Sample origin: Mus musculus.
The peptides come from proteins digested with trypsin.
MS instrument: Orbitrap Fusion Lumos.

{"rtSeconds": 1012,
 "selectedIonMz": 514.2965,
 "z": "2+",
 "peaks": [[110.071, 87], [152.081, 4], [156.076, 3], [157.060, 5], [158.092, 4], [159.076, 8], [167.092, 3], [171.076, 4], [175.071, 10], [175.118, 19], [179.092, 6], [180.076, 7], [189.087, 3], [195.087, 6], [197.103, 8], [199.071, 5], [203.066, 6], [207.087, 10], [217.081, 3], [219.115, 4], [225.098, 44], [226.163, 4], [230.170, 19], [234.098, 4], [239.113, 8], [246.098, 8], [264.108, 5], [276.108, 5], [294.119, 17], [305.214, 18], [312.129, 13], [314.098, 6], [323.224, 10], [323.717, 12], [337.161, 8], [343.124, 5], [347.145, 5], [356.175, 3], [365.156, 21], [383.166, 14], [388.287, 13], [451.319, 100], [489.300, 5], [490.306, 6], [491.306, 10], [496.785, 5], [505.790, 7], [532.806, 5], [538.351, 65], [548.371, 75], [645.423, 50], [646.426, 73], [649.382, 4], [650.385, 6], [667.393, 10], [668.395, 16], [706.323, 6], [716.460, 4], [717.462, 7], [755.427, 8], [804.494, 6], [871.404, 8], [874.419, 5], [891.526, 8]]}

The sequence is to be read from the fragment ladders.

Taking the precursor at m/z 514.2965 with its charge of 2+, we get a neutral mass of 1026.578 Da.

Reading the y ions from the C-terminus, with water plus a proton (19.018) as the start:
y1 451.319: +432.301 = K(+304.21)
y2 548.371: +97.052 = P
y3 645.423: +97.052 = P
y4 716.460: +71.037 = A
End of the y ladder to MH+: 311.13 = residues not identified by this step

b ladder (N-terminus first), start = proton (1.007):
b2 225.098: +224.091 = a gap, perhaps H + S
b3 312.129: +87.031 = S
b4 383.166: +71.037 = A
Mass difference, last b ion to MH+ minus H2O: 626.41 = residues not identified by this step

What the steps support is <gap 224.091>SAPPK[+304.2071]; they leave the rest open.

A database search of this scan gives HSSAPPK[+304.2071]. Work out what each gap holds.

224.091 = HS (calculated 224.091)
Peptide mass: 1026.578 Da (calculated).

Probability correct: 95%
Fragment ions: {"imm(H)": 110.071, "SS-H2O internal": 157.060, "SA internal": 159.076, "SS internal": 175.071, "a2": 197.103, "b2-H2O": 207.087, "b2": 225.098, "b3-H2O": 294.119, "intact tag": 305.214, "b3": 312.129, "b4-H2O": 365.156, "b4": 383.166, "y1": 451.319, "y2": 548.371, "y3": 645.423, "y4": 716.460}